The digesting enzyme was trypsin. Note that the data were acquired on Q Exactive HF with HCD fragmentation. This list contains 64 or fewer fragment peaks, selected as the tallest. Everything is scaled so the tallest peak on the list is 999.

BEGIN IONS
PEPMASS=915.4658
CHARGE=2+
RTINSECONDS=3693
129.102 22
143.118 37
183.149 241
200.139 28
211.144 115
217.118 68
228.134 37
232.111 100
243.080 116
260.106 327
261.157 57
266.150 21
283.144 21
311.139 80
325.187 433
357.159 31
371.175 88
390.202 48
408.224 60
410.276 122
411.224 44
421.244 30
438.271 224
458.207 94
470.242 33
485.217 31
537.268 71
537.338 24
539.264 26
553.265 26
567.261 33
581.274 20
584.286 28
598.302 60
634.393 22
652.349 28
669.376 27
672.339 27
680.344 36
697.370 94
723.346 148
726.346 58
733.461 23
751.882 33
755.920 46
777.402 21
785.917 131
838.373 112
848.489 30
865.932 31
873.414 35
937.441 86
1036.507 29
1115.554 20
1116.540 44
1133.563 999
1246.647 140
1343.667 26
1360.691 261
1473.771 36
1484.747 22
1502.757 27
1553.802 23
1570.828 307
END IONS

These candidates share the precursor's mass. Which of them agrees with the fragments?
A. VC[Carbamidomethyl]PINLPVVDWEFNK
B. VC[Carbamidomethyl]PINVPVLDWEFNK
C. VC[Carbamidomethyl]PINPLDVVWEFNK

A: VC[Carbamidomethyl]PINLPVVDWEFNK.

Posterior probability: 0.99
Interpreted peaks:
y2 261.157
y3 408.224
y4 537.268
y5 723.346
y6 838.373
y7 937.441
y8 1036.507
y9 1133.563
y10 1246.647
y11 1360.691
y12 1473.771
y13 1570.828
y13 2+ 785.917
y14 2+ 865.932
b2 260.106
b3 357.159
b4 470.242
b5 584.286
b6 697.370
y1-H2O 129.102
y9-H2O 1115.554
y9-NH3 1116.540
y11-NH3 1343.667
y11-NH3 2+ 672.339
y13-NH3 1553.802
b5-NH3 567.261
b6-NH3 680.344
b7-NH3 777.402
a2 232.111
a6 669.376
int. PI-CO 183.149
int. IN-CO 200.139
int. PI 211.144
int. IN 228.134
int. PIN 325.187
int. C[Carbamidomethyl]PI 371.175
int. PVVD 411.224
int. PINL 438.271
int. C[Carbamidomethyl]PIN 485.217
int. PINLPV 634.393
int. PVVDWE 726.346